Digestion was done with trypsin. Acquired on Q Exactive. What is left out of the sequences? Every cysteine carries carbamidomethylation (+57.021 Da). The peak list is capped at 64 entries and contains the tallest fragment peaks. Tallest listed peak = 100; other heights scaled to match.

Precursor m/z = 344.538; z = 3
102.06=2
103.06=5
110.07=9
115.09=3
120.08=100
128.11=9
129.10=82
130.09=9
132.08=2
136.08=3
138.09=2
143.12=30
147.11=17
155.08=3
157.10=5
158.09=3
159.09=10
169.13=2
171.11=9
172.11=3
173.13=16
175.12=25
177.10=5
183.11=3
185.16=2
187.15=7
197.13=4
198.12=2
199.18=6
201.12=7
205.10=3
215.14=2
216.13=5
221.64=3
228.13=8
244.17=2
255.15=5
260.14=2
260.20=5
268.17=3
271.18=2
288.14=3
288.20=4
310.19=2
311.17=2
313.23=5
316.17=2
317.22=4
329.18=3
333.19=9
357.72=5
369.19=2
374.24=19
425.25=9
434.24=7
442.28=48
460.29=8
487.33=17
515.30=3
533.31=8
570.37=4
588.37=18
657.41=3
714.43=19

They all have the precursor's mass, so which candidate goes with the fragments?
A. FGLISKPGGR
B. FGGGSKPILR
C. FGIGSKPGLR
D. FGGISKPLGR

Chosen: C (FGIGSKPGLR). Per candidate, the matched b and y ions number 4 for A, 4 for B, 9 for C and 6 for D.

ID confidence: 99%
Peak assignments: {"immonium F": 120.08, "y4": 442.28, "y1": 175.12, "y7": 714.43, "y4-NH3": 425.25, "internal GIG": 228.13, "y7^2": 357.72, "a2": 177.10, "y5": 570.37, "y2": 288.20, "y1-NH3": 158.09, "b2": 205.10, "y6": 657.41, "internal PGL": 268.17, "y4^2": 221.64, "y2-NH3": 271.18}